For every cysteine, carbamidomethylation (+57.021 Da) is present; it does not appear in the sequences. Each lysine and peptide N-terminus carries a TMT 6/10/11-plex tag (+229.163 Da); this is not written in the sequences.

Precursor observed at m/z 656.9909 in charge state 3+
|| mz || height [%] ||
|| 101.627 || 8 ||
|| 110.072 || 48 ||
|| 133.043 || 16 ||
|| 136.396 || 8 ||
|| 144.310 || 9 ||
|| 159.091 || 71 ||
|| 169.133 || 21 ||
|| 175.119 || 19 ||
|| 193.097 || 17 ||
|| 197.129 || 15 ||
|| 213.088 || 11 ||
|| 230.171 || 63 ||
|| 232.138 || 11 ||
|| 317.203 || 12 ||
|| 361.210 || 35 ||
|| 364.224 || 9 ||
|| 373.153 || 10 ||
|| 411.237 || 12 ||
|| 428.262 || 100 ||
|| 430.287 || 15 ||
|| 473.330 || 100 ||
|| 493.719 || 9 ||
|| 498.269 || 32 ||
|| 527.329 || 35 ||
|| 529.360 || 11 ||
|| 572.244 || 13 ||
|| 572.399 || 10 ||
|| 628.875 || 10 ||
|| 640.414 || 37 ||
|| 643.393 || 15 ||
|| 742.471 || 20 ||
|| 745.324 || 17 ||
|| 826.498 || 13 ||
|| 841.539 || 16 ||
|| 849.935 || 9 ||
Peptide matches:
- MHCSPDGEWLVPVGR	99%
Theoretical neutral mass: 1967.9549 Da | Mass error: -2.0 ppm | Bonds covered: 9 of 14 | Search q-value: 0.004 | Taxon: Homo sapiens | Precursor neutral mass: 1967.951 Da | Order not fixed by the main ion series: C3-S4, P5-E8, P12-V13
Fragment ions: immonium H at 110.072, immonium C(cam) at 133.043, immonium W at 159.091, int(VP-CO) at 169.133, y1 at 175.119, int(VP) at 197.129, int(PD) at 213.088, cleaved tag at 230.171, y2 at 232.138, b1 at 361.210, int(GEW) at 373.153, y4-NH3 at 411.237, y4 at 428.262, b2 at 498.269, y5 at 527.329, b8²⁺ at 572.244, y6 at 640.414, b4 at 745.324, y7 at 826.498

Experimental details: In terms of species, the sample is from Homo sapiens. Experimental condition: material: lysate mix of HEK293, K-562, HepG2 cells and placenta; method: kinobeads pull-down, TMT labelled. The digesting enzyme was trypsin.